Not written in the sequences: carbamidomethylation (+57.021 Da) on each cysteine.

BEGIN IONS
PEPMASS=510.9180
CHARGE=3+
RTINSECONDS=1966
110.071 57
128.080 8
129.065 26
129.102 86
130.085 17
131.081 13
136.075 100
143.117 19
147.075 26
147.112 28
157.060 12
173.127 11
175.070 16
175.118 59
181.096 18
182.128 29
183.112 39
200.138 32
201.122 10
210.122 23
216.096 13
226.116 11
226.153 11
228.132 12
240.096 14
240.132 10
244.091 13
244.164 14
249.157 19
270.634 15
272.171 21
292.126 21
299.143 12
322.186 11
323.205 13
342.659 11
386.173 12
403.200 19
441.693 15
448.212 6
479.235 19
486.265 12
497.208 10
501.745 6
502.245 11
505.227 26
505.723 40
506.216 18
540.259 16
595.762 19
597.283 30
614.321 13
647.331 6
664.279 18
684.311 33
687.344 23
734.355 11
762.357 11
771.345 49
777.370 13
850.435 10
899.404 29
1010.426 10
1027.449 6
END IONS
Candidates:
1. QVLYQQSSGHNNR: 99%
PTMs: none | Calculated mass: 1529.7335 Da | Precursor error: -0.9 ppm | Intensity explained: 56% | Cleavages seen: 10 of 12 | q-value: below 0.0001 | Protein's organism: Mus musculus | Neutral mass: 1529.732 Da
Peak assignments: immonium H = 110.071 | immonium Y = 136.075 | int. SS-CO = 147.075 | int. SS-H2O = 157.060 | int. SS = 175.070 | y1 = 175.118 | a2 = 200.138 | b2-H2O = 210.122 | int. QS = 216.096 | b2 = 228.132 | y4++ = 270.634 | int. YQ = 292.126 | y5++ = 299.143 | b3-H2O = 323.205 | y6++ = 342.659 | y7++ = 386.173 | y3 = 403.200 | y8-NH3++ = 441.693 | b4-H2O = 486.265 | y9-H2O++ = 505.227 | y9-NH3++ = 505.723 | y4 = 540.259 | y10++ = 595.762 | y5 = 597.283 | b5-H2O = 614.321 | y6 = 684.311 | y7 = 771.345 | y8 = 899.404 | y9-NH3 = 1010.426 | y9 = 1027.449

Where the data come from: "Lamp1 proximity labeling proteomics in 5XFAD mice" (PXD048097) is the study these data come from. The sample was sourced from Mus musculus. Experimental condition: treatment: proximity labeling with Lamp1 bait. The digest was prepared with trypsin. Instrument: Q Exactive (fragmentation by HCD).